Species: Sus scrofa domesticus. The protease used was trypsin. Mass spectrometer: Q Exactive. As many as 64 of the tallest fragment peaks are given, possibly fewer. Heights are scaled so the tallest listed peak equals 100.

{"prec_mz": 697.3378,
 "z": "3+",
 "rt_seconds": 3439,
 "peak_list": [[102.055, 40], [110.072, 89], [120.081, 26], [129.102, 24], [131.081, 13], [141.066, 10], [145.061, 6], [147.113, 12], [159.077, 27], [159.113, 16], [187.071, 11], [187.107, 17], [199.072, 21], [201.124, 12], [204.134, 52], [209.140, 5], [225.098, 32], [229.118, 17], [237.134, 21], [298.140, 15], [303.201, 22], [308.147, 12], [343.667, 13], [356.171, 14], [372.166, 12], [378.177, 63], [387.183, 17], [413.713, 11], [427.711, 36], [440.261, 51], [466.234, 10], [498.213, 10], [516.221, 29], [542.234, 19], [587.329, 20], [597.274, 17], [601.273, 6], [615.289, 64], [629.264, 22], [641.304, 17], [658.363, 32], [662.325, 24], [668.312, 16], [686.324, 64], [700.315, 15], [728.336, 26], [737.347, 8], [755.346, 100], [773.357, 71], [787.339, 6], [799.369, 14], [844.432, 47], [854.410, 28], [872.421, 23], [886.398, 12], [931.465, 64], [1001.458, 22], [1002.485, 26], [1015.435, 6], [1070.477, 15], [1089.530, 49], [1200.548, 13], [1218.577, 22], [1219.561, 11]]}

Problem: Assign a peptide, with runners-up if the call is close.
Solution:
1. HSFSGVASVESASGEAFHVGK - 99%

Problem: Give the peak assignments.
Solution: imm(E) 102.06; imm(H) 110.07; imm(F) 120.08; y1-H2O 129.10; internal-AS-CO 131.08; internal-AS-H2O 141.07; internal-SG 145.06; y1 147.11; internal-AS 159.08; internal-GE 187.07; y2-NH3 187.11; internal-VE-CO 201.12; y2 204.13; internal-HV-CO 209.14; b2 225.10; internal-VE 229.12; internal-HV 237.13; y3 303.20; b6²⁺ 308.15; b7²⁺ 343.67; internal-AFH 356.17; b3 372.17; b8-H2O²⁺ 378.18; b8²⁺ 387.18; y8-H2O²⁺ 413.71; b9-H2O²⁺ 427.71; y4 440.26; y9²⁺ 466.23; b5-H2O 498.21; b5 516.22; y5 587.33; b6-H2O 597.27; y12-NH3²⁺ 601.27; b6 615.29; y6 658.36; b7-H2O 668.31; b7 686.32; b8-H2O 755.35; b8 773.36; y8 844.43; b9-H2O 854.41; b9 872.42; y9 931.47; b10 1001.46; y10 1002.49; b11-H2O 1070.48; y11 1089.53; y12-H2O 1200.55; y12 1218.58

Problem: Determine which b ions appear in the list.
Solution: b2, b3, b5, b6, b7, b8, b9 and b10.

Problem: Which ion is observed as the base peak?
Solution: m/z 755.346 represents b8-H2O, namely the first 8 residues (HSFSGVAS), charge 1+ after loss of water.

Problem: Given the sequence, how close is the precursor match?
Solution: We calculate m/z 697.3361, so the error is +2.4 ppm.